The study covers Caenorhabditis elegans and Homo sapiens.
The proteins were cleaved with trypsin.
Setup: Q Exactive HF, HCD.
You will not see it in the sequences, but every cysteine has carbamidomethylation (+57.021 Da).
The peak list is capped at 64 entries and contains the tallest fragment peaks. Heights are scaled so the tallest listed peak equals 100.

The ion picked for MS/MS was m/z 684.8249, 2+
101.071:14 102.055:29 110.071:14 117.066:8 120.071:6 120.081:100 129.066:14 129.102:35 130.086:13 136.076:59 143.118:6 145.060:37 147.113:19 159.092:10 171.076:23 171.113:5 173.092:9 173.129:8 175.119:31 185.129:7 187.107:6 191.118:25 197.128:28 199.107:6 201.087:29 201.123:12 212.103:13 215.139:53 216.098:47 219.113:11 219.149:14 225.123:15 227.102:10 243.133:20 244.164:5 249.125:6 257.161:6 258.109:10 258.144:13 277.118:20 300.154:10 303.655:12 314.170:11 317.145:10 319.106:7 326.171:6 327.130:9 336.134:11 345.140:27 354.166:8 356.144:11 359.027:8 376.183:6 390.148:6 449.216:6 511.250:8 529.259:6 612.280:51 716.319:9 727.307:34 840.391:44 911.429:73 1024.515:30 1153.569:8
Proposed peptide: not identified
Neutral mass: 1367.635 Da